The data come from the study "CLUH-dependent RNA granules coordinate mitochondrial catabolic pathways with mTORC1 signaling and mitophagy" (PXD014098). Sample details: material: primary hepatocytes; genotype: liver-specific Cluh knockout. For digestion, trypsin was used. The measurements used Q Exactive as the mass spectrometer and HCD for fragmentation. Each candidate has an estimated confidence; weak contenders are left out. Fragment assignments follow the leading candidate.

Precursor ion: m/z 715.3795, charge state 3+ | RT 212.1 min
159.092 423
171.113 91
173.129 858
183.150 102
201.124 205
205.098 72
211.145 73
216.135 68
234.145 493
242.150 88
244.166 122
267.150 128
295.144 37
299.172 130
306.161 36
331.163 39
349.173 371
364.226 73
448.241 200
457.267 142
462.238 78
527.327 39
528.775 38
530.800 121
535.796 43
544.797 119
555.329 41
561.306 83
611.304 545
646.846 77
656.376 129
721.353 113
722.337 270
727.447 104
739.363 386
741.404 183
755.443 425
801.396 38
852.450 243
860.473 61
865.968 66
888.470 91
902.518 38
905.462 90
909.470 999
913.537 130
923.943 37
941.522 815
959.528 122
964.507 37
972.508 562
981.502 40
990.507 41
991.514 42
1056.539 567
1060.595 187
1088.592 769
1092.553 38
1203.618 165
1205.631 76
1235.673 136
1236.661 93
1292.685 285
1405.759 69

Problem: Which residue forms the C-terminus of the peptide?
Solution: Lysine, symbol K.

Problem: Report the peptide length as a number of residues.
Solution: The peptide has 18 residues.

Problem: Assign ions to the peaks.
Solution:
W immonium 159.092
internal-GL 171.113
a2 173.129
b2 201.124
internal-FG 205.098
y2-H2O 216.135
y2 234.145
internal-LQ 242.150
internal-FF-CO 267.150
internal-FF 295.144
internal-GLQ 299.172
y3-H2O 331.163
y3 349.173
y4 448.241
internal-GLQY 462.238
b5 527.327
y9++ 528.775
b9-H2O++ 535.796
b9++ 544.797
y5 611.304
b11++ 646.846
b6 656.376
y6-H2O 721.353
y6-NH3 722.337
a7 727.447
y6 739.363
b7 755.443
y7 852.450
y8 909.470
b8 941.522
y16++ 972.508
b17-H2O++ 990.507
y9 1056.539
a9 1060.595
b9 1088.592
y10 1203.618
b10 1235.673
b11 1292.685
b12 1405.759

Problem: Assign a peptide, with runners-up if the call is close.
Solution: TVGLREVWFFGLQYVDSK (99%)